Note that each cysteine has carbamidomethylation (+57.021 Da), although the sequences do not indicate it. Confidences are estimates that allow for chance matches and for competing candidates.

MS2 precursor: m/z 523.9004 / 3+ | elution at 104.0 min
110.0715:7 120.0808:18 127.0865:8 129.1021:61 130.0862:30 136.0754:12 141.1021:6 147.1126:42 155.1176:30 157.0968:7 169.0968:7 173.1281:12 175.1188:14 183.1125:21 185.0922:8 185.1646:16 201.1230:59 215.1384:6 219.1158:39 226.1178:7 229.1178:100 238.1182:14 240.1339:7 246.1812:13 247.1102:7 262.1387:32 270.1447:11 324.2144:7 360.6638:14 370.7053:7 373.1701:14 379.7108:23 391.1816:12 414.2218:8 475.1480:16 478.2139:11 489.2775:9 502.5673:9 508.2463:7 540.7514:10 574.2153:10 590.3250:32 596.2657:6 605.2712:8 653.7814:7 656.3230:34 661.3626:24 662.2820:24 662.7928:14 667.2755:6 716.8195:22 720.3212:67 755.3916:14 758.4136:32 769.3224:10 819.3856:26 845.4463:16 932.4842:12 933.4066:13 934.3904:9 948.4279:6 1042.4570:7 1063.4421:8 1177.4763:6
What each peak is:
* 120.0808 = immonium F
* 129.1021 = y1-18
* 130.0862 = y1-17
* 147.1126 = y1
* 183.1125 = b2-64
* 219.1158 = a2
* 247.1102 = b2
* 262.1387 = y2
* 373.1701 = y3-18
* 391.1816 = y3
* 502.5673 = precursor-64^3
* 540.7514 = y9^2
* 596.2657 = y10-18^2
* 605.2712 = y10^2
* 653.7814 = y11-17^2
Hits: {"M(ox)VNEAERFADEDK": 0.99}
Molecular formula: C64H100N18O26S; Error: +1.1 ppm; Explained intensity: 27%; Cleavages seen: 6 of 12; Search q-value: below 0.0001; Organism: Danio rerio; Neutral mass: 1568.679 Da; Residues the ladder does not order: M1-V2, A5-D10

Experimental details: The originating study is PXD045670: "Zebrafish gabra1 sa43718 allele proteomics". The specimen is from Danio rerio. The sample: material: whole brain homogenate. Digest: trypsin. Acquired on Q Exactive.